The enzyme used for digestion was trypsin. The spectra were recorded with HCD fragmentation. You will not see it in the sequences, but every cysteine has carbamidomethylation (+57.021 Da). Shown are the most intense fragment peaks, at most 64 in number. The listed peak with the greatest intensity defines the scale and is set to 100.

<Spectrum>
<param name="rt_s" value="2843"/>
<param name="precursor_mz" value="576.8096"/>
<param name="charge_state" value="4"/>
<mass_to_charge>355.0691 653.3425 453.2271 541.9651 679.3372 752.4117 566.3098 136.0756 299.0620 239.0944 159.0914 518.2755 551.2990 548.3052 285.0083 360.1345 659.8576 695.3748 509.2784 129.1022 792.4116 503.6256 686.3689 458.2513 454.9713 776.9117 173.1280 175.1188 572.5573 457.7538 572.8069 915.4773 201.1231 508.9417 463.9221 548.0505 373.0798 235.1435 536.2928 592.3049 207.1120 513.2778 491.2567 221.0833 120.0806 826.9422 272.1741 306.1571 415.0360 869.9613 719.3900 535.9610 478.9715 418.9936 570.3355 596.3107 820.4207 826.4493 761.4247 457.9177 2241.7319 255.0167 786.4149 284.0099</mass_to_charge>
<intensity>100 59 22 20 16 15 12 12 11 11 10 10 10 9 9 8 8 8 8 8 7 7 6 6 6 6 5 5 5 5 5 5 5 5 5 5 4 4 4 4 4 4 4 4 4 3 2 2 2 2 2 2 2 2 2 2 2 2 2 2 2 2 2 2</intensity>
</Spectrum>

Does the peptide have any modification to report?
No.

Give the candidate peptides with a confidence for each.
{"DLRGKSEKEFKAYVSLFMR": "99%"}

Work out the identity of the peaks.
653.3425 = y5, 453.2271 = y3, 752.4117 = y6, 566.3098 = y4, 136.0756 = immonium Y, 518.2755 = b13 3+, 551.2990 = b14 3+, 548.3052 = y4-H2O, 659.8576 = b11 2+, 695.3748 = b12 2+, 686.3689 = b12-H2O 2+, 458.2513 = b8 2+ M+1, 776.9117 = b13 2+, 175.1188 = y1, 572.5573 = precursor-NH3 4+, 457.7538 = b8 2+, 572.8069 = precursor-NH3 4+ M+1, 915.4773 = y7, 201.1231 = a2, 463.9221 = b12 3+, 548.0505 = y18 4+, 513.2778 = b9-H2O 2+, 120.0806 = immonium F, 306.1571 = y2, 869.9613 = b15 2+, 570.3355 = b5, 826.4493 = b14 2+, 786.4149 = b7